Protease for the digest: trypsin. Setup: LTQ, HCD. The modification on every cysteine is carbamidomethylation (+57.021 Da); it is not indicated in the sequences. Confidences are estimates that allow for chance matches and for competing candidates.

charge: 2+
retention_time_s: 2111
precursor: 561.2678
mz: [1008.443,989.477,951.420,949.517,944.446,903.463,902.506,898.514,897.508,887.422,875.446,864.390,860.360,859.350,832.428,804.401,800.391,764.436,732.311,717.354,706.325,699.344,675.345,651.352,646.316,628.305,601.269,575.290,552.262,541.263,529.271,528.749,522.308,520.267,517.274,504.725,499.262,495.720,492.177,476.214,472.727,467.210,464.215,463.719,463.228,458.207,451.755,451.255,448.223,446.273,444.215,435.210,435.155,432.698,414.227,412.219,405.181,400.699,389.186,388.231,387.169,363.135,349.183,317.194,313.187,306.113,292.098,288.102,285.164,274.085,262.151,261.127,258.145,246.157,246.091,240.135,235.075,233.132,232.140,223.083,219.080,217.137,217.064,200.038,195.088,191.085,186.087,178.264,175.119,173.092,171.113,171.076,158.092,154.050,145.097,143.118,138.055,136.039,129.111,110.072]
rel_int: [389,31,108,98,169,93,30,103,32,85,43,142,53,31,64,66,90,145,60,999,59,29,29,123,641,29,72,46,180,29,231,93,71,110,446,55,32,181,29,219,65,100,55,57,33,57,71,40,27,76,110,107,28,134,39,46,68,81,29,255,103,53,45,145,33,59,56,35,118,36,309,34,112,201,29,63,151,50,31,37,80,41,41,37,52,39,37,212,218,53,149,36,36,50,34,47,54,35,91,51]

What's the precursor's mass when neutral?
Computed: 1120.521 Da. Method: (m/z − 1.00728) × 2.

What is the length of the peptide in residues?
11 amino acid residues.

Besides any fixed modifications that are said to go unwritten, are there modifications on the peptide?
Affirmative: oxidation on M4.

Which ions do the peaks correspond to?
175.119 is y1; 246.157 is y2; 317.194 is y3; 388.231 is y4; 517.274 is y5; 646.316 is y6; 717.354 is y7; 864.390 is y8; 432.698 is y8++; 951.420 is y9; 1008.443 is y10; 504.725 is y10++; 171.113 is b2; 258.145 is b3; 405.181 is b4; 476.214 is b5; 158.092 is y1-NH3; 499.262 is y5-H2O; 628.305 is y6-H2O; 699.344 is y7-H2O; 800.391 is y8-CH4SO; 400.699 is y8-CH4SO++; 887.422 is y9-CH4SO; 467.210 is y9-H2O++; 944.446 is y10-CH4SO; 472.727 is y10-CH4SO++; 495.720 is y10-H2O++; 240.135 is b3-H2O; 387.169 is b4-H2O; 412.219 is b5-CH4SO; 458.207 is b5-H2O; 541.263 is b6-CH4SO; 143.118 is a2; 448.223 is a5; 529.271 is parent-CH4SO++; 552.262 is parent-H2O++; 191.085 is internal-M[Oxidation]A-CO; 217.064 is internal-SM[Oxidation]-H2O; 219.080 is internal-M[Oxidation]A; 235.075 is internal-SM[Oxidation]; 274.085 is internal-GSM[Oxidation]-H2O; 288.102 is internal-SM[Oxidation]A-H2O; 292.098 is internal-GSM[Oxidation]; 306.113 is internal-SM[Oxidation]A; 363.135 is internal-GSM[Oxidation]A; 435.155 is internal-SM[Oxidation]AE

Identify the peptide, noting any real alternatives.
LGSM[Oxidation]AEEAAAR
ID confidence: high, 99%
Other contenders: nothing close

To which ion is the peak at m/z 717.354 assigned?
The identity of the m/z 717.354 peak is y7: the last 7 residues (AEEAAAR), charge 1+.

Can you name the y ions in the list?
y1, y2, y3, y4, y5, y6, y7, y8, y9 and y10.